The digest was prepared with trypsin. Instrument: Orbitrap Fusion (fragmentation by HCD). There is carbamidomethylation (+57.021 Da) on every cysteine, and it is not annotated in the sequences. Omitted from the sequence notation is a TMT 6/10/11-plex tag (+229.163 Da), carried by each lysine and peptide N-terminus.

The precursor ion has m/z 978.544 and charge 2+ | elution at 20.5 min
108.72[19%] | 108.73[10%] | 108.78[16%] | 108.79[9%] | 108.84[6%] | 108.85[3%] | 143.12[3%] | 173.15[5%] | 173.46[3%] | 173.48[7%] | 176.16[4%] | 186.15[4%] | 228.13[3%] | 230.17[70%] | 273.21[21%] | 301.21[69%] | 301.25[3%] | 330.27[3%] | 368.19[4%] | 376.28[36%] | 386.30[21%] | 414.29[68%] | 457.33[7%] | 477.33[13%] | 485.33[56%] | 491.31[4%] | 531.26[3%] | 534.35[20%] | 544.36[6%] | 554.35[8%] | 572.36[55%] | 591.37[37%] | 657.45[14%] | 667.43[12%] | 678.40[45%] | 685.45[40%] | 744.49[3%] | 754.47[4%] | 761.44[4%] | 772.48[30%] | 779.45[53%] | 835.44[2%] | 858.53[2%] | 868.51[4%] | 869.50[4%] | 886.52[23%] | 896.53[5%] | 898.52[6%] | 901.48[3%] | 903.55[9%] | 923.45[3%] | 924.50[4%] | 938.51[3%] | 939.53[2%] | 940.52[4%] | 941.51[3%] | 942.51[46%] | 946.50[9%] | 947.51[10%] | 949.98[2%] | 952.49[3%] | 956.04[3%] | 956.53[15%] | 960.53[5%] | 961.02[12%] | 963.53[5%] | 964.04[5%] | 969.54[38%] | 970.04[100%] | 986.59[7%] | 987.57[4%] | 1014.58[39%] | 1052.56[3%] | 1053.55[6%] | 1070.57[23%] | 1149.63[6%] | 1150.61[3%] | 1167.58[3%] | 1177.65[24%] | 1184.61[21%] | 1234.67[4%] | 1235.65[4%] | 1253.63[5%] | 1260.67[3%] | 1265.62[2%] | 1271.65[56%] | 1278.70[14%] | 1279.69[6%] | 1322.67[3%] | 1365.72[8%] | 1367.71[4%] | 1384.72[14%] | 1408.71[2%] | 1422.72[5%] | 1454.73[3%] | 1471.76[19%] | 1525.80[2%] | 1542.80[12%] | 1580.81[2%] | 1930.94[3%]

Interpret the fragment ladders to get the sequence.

The precursor ion (m/z 978.544, charge 2+) has a neutral mass of 1955.073 Da.

From the C-terminus, the y series, with water plus one proton (19.018) as its origin:
y1 376.28: +357.26 = K(+229.16)
y2 477.33: +101.05 = T
y3 534.35: +57.02 = G
y4 591.37: +57.02 = G
y5 678.40: +87.03 = S
y6 779.45: +101.05 = T
y7 942.51: +163.06 = Y
y8 1070.57: +128.06 = Q
y9 1184.61: +114.04 = N
y10 1271.65: +87.04 = S
y11 1384.72: +113.07 = L/I
y12 1471.76: +87.04 = S
y13 1542.80: +71.04 = A
Step from the last y ion to MH+: 413.28 = possibly A + L/I, after taking off the terminal +229.16 (order not shown)

From a start of one proton (1.007), the b ions read from the N-terminal end:
b1 301.21: +300.20 = A with the terminal +229.16
b2 414.29: +113.08 = L/I
b3 485.33: +71.04 = A
b4 572.36: +87.03 = S
b5 685.45: +113.09 = L/I
b6 772.48: +87.03 = S
b7 886.52: +114.04 = N
b8 1014.58: +128.06 = Q
b9 1177.65: +163.07 = Y
b10 1278.70: +101.05 = T
b11 1365.72: +87.02 = S
b(n) 1580.81: +215.09 = possibly N + T, or Q + S (order not shown)
(MH+ - H2O) less the final b ion: 357.26 = K(+229.16)

The assignment is AIASLSNQYTSGGTK, and calculation gives its mass as 1955.073 Da. Note that the steps do not separate L from I.

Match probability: 99%
Fragment annotation: 230.17 intact tag, 273.21 a1, 301.21 b1, 376.28 y1, 386.30 a2, 414.29 b2, 457.33 a3, 477.33 y2, 485.33 b3, 534.35 y3, 544.36 a4, 554.35 b4-H2O, 572.36 b4, 591.37 y4, 657.45 a5, 667.43 b5-H2O, 678.40 y5, 685.45 b5, 744.49 a6, 754.47 b6-H2O, 761.44 y6-H2O, 772.48 b6, 779.45 y6, 858.53 a7, 868.51 b7-H2O, 869.50 b7-NH3, 886.52 b7, 924.50 y7-H2O, 942.51 y7, 969.54 p-H2O++, 970.04 p-NH3++, 986.59 a8, 1014.58 b8, 1052.56 y8-H2O, 1053.55 y8-NH3, 1070.57 y8, 1167.58 y9-NH3, 1177.65 b9, 1184.61 y9, 1253.63 y10-H2O, 1271.65 y10, 1278.70 b10, 1365.72 b11, 1367.71 y11-NH3, 1384.72 y11, 1454.73 y12-NH3, 1471.76 y12, 1542.80 y13, 1580.81 b14